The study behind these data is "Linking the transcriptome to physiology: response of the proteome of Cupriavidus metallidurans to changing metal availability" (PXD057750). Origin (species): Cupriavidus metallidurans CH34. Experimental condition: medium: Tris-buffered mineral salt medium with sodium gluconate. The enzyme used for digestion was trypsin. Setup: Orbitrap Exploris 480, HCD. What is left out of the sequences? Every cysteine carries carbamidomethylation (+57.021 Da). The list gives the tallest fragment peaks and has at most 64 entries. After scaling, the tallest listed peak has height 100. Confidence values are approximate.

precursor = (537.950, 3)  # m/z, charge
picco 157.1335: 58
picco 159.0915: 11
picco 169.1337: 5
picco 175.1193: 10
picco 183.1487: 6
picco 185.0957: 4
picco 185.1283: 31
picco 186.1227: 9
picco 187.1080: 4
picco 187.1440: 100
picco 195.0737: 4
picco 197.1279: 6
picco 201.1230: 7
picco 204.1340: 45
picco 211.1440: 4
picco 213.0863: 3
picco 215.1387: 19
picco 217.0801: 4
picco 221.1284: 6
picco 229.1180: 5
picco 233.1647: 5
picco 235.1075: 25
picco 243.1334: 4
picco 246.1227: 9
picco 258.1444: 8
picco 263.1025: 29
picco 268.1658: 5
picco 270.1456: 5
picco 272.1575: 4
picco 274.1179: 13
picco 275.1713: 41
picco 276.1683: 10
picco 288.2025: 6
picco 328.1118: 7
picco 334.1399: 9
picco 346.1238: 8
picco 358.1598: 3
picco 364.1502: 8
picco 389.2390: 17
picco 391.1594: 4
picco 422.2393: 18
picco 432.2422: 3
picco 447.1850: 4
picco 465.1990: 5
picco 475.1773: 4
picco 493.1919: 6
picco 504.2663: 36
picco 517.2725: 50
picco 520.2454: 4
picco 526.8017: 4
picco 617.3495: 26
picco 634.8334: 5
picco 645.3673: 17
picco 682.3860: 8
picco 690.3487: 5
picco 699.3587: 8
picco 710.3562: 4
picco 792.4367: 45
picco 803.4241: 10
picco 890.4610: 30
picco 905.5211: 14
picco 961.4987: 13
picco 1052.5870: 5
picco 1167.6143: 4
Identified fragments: y1 +R at 175.1193, y5 at 517.2725, y6 +K at 645.3673, y7 +F at 792.4367, y8 +I at 905.5211, y9 +F at 1052.5870, y9++ at 526.8017, y10 +D at 1167.6143, y11++ +T at 634.8334, y12++ +E at 699.3587, y13+++ +L at 504.2663, b2 +TL at 215.1387, y12-H2O++ at 690.3487, b2-H2O at 197.1279, b13-H2O++ at 710.3562, a2 at 187.1440, int. ETD-H2O at 328.1118, int. ETD at 346.1238, int. TDF at 364.1502, int. ETDF at 493.1919
Potential peptides: {"TLETDFIFKPSASR": 0.99}
PTMs: none
Molecular formula: C73H114N18O23
Monoisotopic mass: 1610.8304 Da
Intensity explained: 40%
Cleavages seen: 10 of 13
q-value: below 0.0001
From protein: Transcriptional regulator of the RpiR family (Rmet_4771, Q1LDZ3)
Location: 234-247
Order taken from the database: P10-S13